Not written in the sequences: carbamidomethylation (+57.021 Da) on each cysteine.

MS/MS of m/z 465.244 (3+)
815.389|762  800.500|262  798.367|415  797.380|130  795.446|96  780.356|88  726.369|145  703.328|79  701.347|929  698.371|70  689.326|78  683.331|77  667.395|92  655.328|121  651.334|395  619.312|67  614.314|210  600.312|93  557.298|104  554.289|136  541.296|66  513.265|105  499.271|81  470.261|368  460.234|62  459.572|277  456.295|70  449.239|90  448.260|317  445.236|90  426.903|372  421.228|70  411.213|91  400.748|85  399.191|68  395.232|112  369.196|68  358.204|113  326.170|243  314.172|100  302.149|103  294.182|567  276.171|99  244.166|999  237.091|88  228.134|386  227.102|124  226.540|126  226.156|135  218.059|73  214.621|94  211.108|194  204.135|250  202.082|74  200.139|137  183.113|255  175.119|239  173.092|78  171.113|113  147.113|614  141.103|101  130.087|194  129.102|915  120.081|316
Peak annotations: 120.081 is immonium F, 175.119 is y_1, 214.621 is b_3++, 326.170 is y_6++, 369.196 is y_3, 411.213 is b_3-NH3, 426.903 is y_11+++, 449.239 is b_8++, 459.572 is precursor-NH3+++, 513.265 is b_9++, 554.289 is y_5, 651.334 is y_6, 655.328 is b_5-NH3, 726.369 is b_6-NH3
First choice: DRRPFAPGQHGR, near certain
Mods: none | Formula: C59H92N24O16 | Theoretical neutral mass: 1392.7123 Da | Bonds covered: 7 of 11 | Protein: Small ribosomal subunit protein uS4 (rpsD, H9UD70) | Organism: Fervidobacterium pennivorans | Peptide ends: one end was not made by the enzyme | Residues the ladder does not order: P4-A6, H10-G11

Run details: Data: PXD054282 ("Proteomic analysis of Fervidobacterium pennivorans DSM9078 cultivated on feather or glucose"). The biological material was derived from Fervidobacterium pennivorans DSM 9078. Sample conditions: strain: DSM 9078; genome: CP003260. Digest: trypsin. The mass spectrometer was Orbitrap Exploris 480.